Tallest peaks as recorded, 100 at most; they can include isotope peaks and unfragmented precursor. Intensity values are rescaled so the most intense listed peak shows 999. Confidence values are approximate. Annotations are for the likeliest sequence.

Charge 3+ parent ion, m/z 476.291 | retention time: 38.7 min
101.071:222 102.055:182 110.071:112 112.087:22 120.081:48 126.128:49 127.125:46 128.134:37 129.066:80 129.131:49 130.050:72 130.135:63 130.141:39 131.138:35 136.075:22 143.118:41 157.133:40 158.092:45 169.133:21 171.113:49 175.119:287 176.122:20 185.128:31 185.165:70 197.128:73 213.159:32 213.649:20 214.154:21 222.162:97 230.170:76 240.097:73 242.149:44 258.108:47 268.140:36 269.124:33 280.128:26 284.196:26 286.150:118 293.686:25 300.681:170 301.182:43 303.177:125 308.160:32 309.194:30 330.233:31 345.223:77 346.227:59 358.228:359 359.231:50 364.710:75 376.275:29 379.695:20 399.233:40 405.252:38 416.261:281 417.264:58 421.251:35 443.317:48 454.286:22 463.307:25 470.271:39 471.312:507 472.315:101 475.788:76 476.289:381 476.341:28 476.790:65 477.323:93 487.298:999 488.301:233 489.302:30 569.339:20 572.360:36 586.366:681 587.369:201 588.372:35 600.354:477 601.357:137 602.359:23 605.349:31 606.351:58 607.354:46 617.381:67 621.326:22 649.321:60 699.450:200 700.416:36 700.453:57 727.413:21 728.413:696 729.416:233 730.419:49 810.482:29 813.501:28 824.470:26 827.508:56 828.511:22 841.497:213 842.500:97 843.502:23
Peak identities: y4 487.298, b4 728.413, y5 586.366, b2 471.312, b3 600.354, prec^3+ 476.289, b1 358.228, y1 175.119, y3 416.261, b4 13C 729.416, y4 13C 488.301, Q immonium 101.071, b5 841.497, y5 13C 587.369, y6 699.450, E immonium 102.055, b3 13C 601.357, y2 303.177, y2-17 286.150, b2 13C 472.315, b5 13C 842.500, intact tag 230.170, int. EQ-18 240.097, int. LV-28 185.165, reporter ion 130.135, y3 13C 417.264, y6 13C 700.453, y7 827.508, b1 13C 359.231, b4 13C2 730.419, reporter ion 129.131, reporter ion 126.128, int. VA 171.113, a2 443.317, int. EQ 258.108, reporter ion 127.125, y1-17 158.092, int. QL 242.149, int. VA-28 143.118, y3-17 399.233, int. AL-28 157.133, reporter ion 130.141, y4-17 470.271, reporter ion 128.134, a3 572.360, a4 700.416, y5 13C2 588.372, reporter ion 131.138, int. LV 213.159, a1 330.233, int. AL 185.128, y4 13C2 489.302, y7-17 810.482, a5 813.501, b5-17 824.470, int. LVA 284.196, y5^2+ 293.686, b3 13C2 602.359, b5 13C2 843.502, y7 13C 828.511, b2-17 454.286, R-17 immonium 112.087, int. QL-28 214.154, y5-17 569.339, y1 13C 176.122
Likeliest peptide: (+229.16)-QIEQLVALQR
Match confidence: firm
Competing matches: none
Monoisotopic mass: 1425.8507 Da | Share of listed intensity explained: 82% | Backbone bonds with an ion: 9 of 9 | From protein: C4-type zinc ribbon domain-containing protein (DQK91_07110, A0A6P1ZM74) | Location: 7-16 | Protein's organism: Oceanidesulfovibrio marinus

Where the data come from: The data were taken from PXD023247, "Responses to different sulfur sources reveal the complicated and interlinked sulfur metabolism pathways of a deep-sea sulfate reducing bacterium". Derived from Oceanidesulfovibrio marinus. Sample details: run type: fraction series; strain: CS1; material: cells. Proteins were digested with trypsin. Spectra were recorded on Q Exactive Plus using HCD fragmentation.